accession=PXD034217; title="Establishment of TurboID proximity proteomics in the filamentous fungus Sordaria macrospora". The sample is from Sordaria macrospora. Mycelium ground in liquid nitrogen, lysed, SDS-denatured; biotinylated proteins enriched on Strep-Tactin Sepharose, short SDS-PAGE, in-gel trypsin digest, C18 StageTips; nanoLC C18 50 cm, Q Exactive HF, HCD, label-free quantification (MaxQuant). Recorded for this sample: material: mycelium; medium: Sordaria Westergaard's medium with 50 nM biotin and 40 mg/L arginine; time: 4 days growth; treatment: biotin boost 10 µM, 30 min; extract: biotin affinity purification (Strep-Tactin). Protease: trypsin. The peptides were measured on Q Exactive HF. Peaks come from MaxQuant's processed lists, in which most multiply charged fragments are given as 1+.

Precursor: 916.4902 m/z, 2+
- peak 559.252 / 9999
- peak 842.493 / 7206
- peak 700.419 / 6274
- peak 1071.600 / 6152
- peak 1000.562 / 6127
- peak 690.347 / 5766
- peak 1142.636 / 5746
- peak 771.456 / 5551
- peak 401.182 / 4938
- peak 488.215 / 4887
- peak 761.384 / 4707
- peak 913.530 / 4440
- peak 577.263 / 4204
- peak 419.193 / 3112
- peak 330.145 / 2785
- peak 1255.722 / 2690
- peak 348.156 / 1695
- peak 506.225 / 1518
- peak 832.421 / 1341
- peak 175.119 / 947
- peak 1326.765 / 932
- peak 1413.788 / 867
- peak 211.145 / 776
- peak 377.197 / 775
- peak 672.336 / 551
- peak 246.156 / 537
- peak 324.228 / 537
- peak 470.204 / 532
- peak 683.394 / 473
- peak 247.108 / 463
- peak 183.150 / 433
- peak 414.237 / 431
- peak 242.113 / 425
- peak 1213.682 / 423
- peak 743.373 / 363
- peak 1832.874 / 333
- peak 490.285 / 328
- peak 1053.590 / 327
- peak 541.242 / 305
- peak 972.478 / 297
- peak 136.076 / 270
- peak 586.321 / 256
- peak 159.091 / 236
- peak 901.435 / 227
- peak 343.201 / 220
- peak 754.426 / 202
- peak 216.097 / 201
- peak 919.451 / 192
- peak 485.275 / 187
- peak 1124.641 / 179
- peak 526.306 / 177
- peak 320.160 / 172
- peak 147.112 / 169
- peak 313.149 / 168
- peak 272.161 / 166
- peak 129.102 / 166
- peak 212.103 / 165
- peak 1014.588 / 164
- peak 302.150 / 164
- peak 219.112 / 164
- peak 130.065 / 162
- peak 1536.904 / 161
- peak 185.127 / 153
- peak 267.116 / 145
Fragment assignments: {"175.119": "y1 +R", "246.156": "y2 +A", "377.197": "y3 +M", "490.285": "y4 +L", "700.419": "y6 +PL", "771.456": "y7 +A", "842.493": "y8 +A", "913.530": "y9 +A", "1000.562": "y10 +S", "1071.600": "y11 +A", "1142.636": "y12 +A", "1255.722": "y13 +L", "1326.765": "y14 +A", "1413.788": "y15 +S", "247.108": "b2 +(+27.99)-FA", "348.156": "b3 +T", "419.193": "b4 +A", "506.225": "b5 +S", "577.263": "b6 +A", "690.347": "b7 +L", "761.384": "b8 +A", "832.421": "b9 +A", "919.451": "b10 +S", "683.394": "y6-17", "754.426": "y7-17", "1053.590": "y11-18", "330.145": "b3-18", "401.182": "b4-18", "488.215": "b5-18", "559.252": "b6-18", "672.336": "b7-18", "743.373": "b8-18", "901.435": "b10-18", "972.478": "b11-18", "219.112": "a2", "320.160": "a3", "183.150": "PL-28 internal", "185.127": "AL internal", "211.145": "PL internal", "272.161": "SAL internal", "324.228": "PLL internal", "343.201": "ASAL internal", "526.306": "PLLMA internal"}
Putative peptide: (+27.99)-FATASALAASAAAPLLMAR, probability 80%; else FAT(+27.99)ASALAASAAAPLLMAR, probability 5%
Measured neutral mass: 1830.966 Da